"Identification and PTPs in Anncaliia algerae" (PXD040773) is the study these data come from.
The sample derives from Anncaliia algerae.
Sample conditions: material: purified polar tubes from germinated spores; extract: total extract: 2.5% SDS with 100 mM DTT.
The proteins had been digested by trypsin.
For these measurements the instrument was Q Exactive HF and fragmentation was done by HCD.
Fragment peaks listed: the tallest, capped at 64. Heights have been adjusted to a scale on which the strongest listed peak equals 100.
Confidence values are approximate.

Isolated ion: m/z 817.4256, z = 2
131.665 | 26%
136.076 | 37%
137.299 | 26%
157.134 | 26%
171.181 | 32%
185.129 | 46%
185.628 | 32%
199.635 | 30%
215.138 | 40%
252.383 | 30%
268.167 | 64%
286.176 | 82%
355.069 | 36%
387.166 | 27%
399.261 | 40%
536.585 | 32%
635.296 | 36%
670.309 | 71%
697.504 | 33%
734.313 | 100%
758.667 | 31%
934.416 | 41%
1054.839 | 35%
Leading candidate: IATLLSTSLGPNGM(ox)DK
ID confidence: 0.90
Modifications: oxidation on M14; Mass error: -1.6 ppm; Matched intensity: 46%; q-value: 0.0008; Organism: Anncaliia algerae; Precursor neutral mass: 1632.837 Da; Stretches of unproven order: I1-A2, L5-T7, S8-L9, G10-K16
Peak labels: a2 = 157.134, b2 = 185.129, int(TL) = 215.138, b3-H2O = 268.167, b3 = 286.176, b4 = 399.261, y7 = 734.313, y9 = 934.416